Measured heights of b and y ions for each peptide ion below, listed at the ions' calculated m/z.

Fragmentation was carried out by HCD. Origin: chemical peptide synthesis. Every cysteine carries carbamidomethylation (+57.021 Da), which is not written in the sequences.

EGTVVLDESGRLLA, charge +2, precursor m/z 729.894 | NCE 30
<peaks>
187.071 [3.0] "b2"
203.139 [5.0] "y2"
288.119 [27.0] "b3"
387.187 [25.0] "b4"
486.256 [18.0] "b5"
487.269 [3.0] "y9++"
529.346 [8.0] "y5"
572.286 [8.0] "b11++"
616.378 [17.0] "y6"
628.828 [3.0] "b12++"
745.420 [30.0] "y7"
860.447 [72.0] "y8"
973.531 [100.0] "y9"
1072.600 [66.0] "y10"
1143.564 [4.0] "b11"
1171.668 [10.0] "y11"
1256.648 [5.0] "b12"
</peaks>

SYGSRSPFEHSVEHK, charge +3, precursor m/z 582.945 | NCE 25
<peaks>
147.113 [22.7] "y1"
251.103 [13.6] "b2"
284.172 [27.3] "y2"
368.690 [22.7] "y6++"
433.212 [9.1] "y7++"
506.230 [9.1] "b9++"
512.283 [9.1] "y4"
574.760 [54.5] "b10++"
599.315 [36.4] "y5"
618.276 [22.7] "b11++"
732.331 [68.2] "b13++"
736.374 [18.2] "y6"
748.866 [100.0] "y13++"
800.861 [45.5] "b14++"
882.410 [9.1] "b8"
1011.453 [31.8] "b9"
</peaks>

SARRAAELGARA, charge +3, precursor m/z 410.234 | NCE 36
<peaks>
158.092 [5.0] "b3++"
159.076 [6.0] "b2"
236.143 [20.0] "b4++"
244.153 [2.0] "y5++"
246.156 [6.0] "y2"
271.662 [3.0] "b5++"
307.180 [3.0] "b6++"
315.178 [5.0] "b3"
317.193 [7.0] "y3"
371.701 [31.0] "b7++"
374.215 [100.0] "y4"
428.243 [8.0] "b8++"
456.754 [43.0] "b9++"
457.762 [10.0] "y9++"
471.279 [2.0] "b4"
487.299 [60.0] "y5"
492.273 [25.0] "b10++"
535.812 [2.0] "y10++"
542.316 [2.0] "b5"
571.331 [4.0] "y11++"
613.353 [2.0] "b6"
616.341 [26.0] "y6"
687.378 [15.0] "y7"
758.416 [7.0] "y8"
912.501 [2.0] "b9"
</peaks>

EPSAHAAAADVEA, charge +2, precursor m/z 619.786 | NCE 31
<peaks>
219.098 [28.8] "y2"
318.166 [5.1] "y3"
433.193 [1.7] "y4"
461.207 [20.3] "b10++"
504.230 [15.3] "y5"
510.741 [13.6] "b11++"
522.231 [5.1] "b5"
575.267 [20.3] "y6"
593.268 [10.2] "b6"
646.304 [44.1] "y7"
664.305 [10.2] "b7"
717.341 [52.5] "y8"
735.342 [13.6] "b8"
806.379 [13.6] "b9"
921.406 [100.0] "b10"
1020.474 [55.9] "b11"
1149.517 [3.4] "b12"
</peaks>

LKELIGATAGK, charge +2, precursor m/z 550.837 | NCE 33
<peaks>
147.113 [8.0] "y1"
204.134 [21.0] "y2"
242.186 [35.0] "b2"
275.171 [21.0] "y3"
371.229 [36.0] "b3"
376.219 [26.0] "y4"
447.256 [10.0] "y5"
484.313 [13.0] "b4"
494.295 [50.0] "y10++"
504.278 [77.0] "y6"
597.397 [4.0] "b5"
617.362 [52.0] "y7"
725.456 [2.0] "b7"
730.446 [48.0] "y8"
826.503 [1.0] "b8"
859.488 [100.0] "y9"
987.583 [6.0] "y10"
</peaks>

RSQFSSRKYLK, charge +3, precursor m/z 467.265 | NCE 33
<peaks>
147.113 [65.1] "y1"
244.140 [7.0] "b2"
260.197 [9.3] "y2"
372.199 [34.9] "b3"
423.260 [4.7] "y3"
425.220 [14.0] "b7++"
489.267 [65.1] "b8++"
519.267 [14.0] "b4"
570.799 [93.0] "b9++"
606.299 [9.3] "b5"
622.343 [4.7] "y10++"
627.341 [100.0] "b10++"
693.331 [4.7] "b6"
794.488 [7.0] "y6"
849.433 [4.7] "b7"
881.520 [4.7] "y7"
1028.589 [2.3] "y8"
</peaks>

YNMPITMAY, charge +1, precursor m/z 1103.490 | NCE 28
<peaks>
182.081 [2.0] "y1"
253.118 [10.0] "y2"
278.114 [58.0] "b2"
384.159 [3.0] "y3"
409.154 [42.0] "b3"
485.206 [14.0] "y4"
506.207 [17.0] "b4"
619.291 [18.0] "b5"
695.343 [100.0] "y6"
720.339 [35.0] "b6"
826.384 [22.0] "y7"
851.379 [34.0] "b7"
922.416 [15.0] "b8"
</peaks>

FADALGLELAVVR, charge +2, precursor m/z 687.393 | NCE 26
<peaks>
175.119 [3.0] "y1"
219.113 [10.0] "b2"
274.187 [5.0] "y2"
334.140 [23.0] "b3"
373.256 [6.0] "y3"
405.177 [21.0] "b4"
444.293 [8.0] "y4"
485.308 [1.0] "y9++"
518.261 [13.0] "b5"
557.377 [9.0] "y5"
575.282 [4.0] "b6"
686.420 [22.0] "y6"
688.366 [4.0] "b7"
799.504 [15.0] "y7"
817.409 [2.0] "b8"
856.525 [100.0] "y8"
969.609 [30.0] "y9"
1001.530 [1.0] "b10"
1040.646 [9.0] "y10"
1155.673 [19.0] "y11"
1226.710 [2.0] "y12"
</peaks>

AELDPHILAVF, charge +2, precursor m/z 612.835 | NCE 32
<peaks>
166.086 [100.0] "y1"
201.087 [48.0] "b2"
265.155 [16.0] "y2"
314.171 [6.0] "b3"
429.198 [5.0] "b4"
445.243 [4.0] "b8++"
480.761 [5.0] "b9++"
663.310 [19.0] "b6"
776.394 [26.0] "b7"
796.472 [13.0] "y7"
889.478 [29.0] "b8"
960.515 [72.0] "b9"
1059.583 [15.0] "b10"
</peaks>

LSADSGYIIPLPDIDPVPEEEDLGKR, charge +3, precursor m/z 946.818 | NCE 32
<peaks>
175.119 [10.0] "y1"
201.123 [10.0] "b2"
272.160 [2.0] "b3"
360.235 [4.0] "y3"
387.187 [8.0] "b4"
473.319 [21.0] "y4"
474.219 [4.0] "b5"
488.241 [1.0] "y8++"
531.241 [4.0] "b6"
536.767 [55.0] "y9++"
586.301 [2.0] "y10++"
588.346 [5.0] "y5"
634.828 [12.0] "y11++"
692.341 [4.0] "y12++"
694.304 [19.0] "b7"
717.389 [7.0] "y6"
748.883 [3.0] "y13++"
806.397 [1.0] "y14++"
807.388 [20.0] "b8"
846.432 [15.0] "y7"
854.923 [58.0] "y15++"
911.465 [5.0] "y16++"
920.472 [12.0] "b9"
959.991 [33.0] "y17++"
975.474 [6.0] "y8"
1016.534 [19.0] "y18++"
1017.525 [13.0] "b10"
1072.527 [100.0] "y9"
1073.076 [2.0] "y19++"
1130.609 [4.0] "b11"
1171.595 [5.0] "y10"
1226.634 [1.0] "y22++"
1268.648 [75.0] "y11"
1383.675 [16.0] "y12"
1496.759 [4.0] "y13"
1611.786 [2.0] "y14"
1708.839 [11.0] "y15"
1918.976 [6.0] "y17"
</peaks>

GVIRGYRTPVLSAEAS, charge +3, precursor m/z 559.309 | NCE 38
<peaks>
106.050 [44.0] "y1"
157.097 [4.0] "b2"
177.087 [26.0] "y2"
270.181 [2.0] "b3"
401.738 [5.0] "b7++"
426.282 [5.0] "b4"
452.262 [3.0] "b8++"
550.322 [17.0] "b10++"
606.864 [14.0] "b11++"
646.367 [2.0] "b6"
650.380 [39.0] "b12++"
685.899 [39.0] "b13++"
750.420 [100.0] "b14++"
785.939 [5.0] "b15++"
802.468 [2.0] "b7"
</peaks>

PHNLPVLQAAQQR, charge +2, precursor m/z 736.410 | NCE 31
<peaks>
175.119 [4.0] "y1"
235.119 [65.0] "b2"
303.178 [2.0] "y2"
349.162 [31.0] "b3"
431.236 [2.0] "y3"
462.246 [24.0] "b4"
502.273 [3.0] "y4"
505.791 [2.0] "y9++"
573.310 [6.0] "y5"
658.367 [2.0] "b6"
687.884 [18.0] "y12++"
701.369 [7.0] "y6"
814.453 [7.0] "y7"
913.521 [4.0] "y8"
1010.574 [100.0] "y9"
1123.658 [19.0] "y10"
1237.701 [35.0] "y11"
</peaks>

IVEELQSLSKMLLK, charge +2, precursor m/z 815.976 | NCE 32
<peaks>
147.113 [50.0] "y1"
213.160 [100.0] "b2"
260.197 [50.0] "y2"
342.202 [44.1] "b3"
373.281 [17.7] "y3"
471.245 [73.5] "b4"
504.321 [26.5] "y4"
580.857 [14.7] "y10++"
584.329 [14.7] "b5"
632.416 [17.7] "y5"
645.378 [20.6] "y11++"
709.900 [50.0] "y12++"
719.448 [47.1] "y6"
759.434 [55.9] "y13++"
799.420 [8.8] "b7"
832.532 [29.4] "y7"
912.504 [8.8] "b8"
919.565 [100.0] "y8"
999.536 [8.8] "b9"
1047.623 [82.4] "y9"
1160.707 [61.8] "y10"
1258.671 [23.5] "b11"
1289.750 [32.3] "y11"
1371.755 [20.6] "b12"
1418.792 [79.4] "y12"
1517.861 [8.8] "y13"
</peaks>